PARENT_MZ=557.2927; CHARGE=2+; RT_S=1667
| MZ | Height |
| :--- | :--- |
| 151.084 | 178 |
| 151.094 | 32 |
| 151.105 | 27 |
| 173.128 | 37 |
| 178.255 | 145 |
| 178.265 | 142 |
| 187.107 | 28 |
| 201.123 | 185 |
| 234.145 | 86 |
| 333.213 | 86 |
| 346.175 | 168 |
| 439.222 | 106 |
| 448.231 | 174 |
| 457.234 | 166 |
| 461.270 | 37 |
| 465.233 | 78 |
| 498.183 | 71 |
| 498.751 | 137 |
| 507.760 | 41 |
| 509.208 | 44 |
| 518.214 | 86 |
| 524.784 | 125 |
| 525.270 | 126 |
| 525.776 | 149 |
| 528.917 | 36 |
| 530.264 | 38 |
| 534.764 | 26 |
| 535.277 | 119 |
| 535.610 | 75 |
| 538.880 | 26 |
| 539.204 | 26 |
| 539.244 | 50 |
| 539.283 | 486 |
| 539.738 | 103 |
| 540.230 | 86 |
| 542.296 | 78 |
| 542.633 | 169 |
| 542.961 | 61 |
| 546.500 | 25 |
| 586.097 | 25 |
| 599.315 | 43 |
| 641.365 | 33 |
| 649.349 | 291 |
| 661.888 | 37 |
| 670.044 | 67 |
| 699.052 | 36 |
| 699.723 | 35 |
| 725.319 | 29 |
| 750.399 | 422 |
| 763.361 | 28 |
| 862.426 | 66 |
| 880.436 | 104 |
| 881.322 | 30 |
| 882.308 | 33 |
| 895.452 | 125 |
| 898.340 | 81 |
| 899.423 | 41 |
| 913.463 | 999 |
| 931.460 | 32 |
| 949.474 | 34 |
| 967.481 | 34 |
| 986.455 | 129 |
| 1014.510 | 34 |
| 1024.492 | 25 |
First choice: VTYTTSQVSK [0.99]
Theoretical neutral mass: 1112.5714 Da; Precursor mass error: -0.5 ppm; Intensity explained: 50%; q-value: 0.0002; Protein match: Endoglin (ENG, P17813); Stretches of unproven order: T5-S6
Fragment assignments:
ion	m/z
a2	173.128
int(VS)	187.107
b2	201.123
y2	234.145
y3	333.213
b3-18	346.175
y8-18^2	448.231
y8^2	457.234
y4	461.270
b4	465.233
y9-18^2	498.751
y9^2	507.760
y6	649.349
y7	750.399
b7-18	763.361
b8-18	862.426
b8	880.436
y8-18	895.452
y8	913.463
b9	967.481
y9	1014.510

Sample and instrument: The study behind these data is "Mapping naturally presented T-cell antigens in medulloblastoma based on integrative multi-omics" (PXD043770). The specimen is from Homo sapiens. Sample details: material: brain tumor tissue; clinical group: medulloblastoma; extract: HLA class I immunoprecipitation (W6/32). Keep in mind that nobody digested this sample with a protease before measuring it. Instrument and fragmentation method: Orbitrap Fusion Lumos, CID.